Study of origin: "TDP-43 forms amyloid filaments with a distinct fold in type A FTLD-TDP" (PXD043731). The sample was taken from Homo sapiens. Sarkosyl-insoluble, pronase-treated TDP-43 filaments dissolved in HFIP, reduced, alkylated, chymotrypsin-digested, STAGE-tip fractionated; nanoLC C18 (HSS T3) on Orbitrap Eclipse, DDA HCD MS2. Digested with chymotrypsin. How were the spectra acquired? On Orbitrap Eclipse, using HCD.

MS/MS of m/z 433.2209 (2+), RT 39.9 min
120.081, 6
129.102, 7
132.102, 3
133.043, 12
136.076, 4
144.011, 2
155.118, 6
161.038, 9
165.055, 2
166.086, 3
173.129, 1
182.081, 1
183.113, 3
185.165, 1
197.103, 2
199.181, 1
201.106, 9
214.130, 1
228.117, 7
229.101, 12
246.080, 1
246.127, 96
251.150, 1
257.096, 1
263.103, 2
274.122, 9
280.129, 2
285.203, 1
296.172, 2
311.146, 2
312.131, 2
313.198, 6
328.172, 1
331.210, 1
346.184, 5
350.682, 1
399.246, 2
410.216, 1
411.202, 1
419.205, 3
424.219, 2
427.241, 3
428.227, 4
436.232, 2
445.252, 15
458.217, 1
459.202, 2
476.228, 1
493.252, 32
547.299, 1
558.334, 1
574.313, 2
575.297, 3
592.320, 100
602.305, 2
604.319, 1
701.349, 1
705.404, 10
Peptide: C[+57.0215]IVGRNF
Confidence: 0.99
PTMs: carbamidomethylation on C1 | Molecular formula: C37H60N12O10S | Theoretical neutral mass: 864.4276 Da | Matched intensity: 71% | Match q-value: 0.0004 | Peptide ends: one end was not made by the enzyme
Assignments: 120.081 (imm(F)) | 133.043 (a1) | 166.086 (y1) | 214.130 (internal-GR) | 246.127 (a2) | 263.103 (y2-17) | 274.122 (b2) | 280.129 (y2) | 313.198 (internal-VGR) | 328.172 (internal-GRN) | 350.682 (b6^2+) | 419.205 (y3-17) | 424.219 (precursor-18^2+) | 427.241 (internal-VGRN) | 436.232 (y3) | 476.228 (y4-17) | 493.252 (y4) | 575.297 (y5-17) | 592.320 (y5) | 705.404 (y6)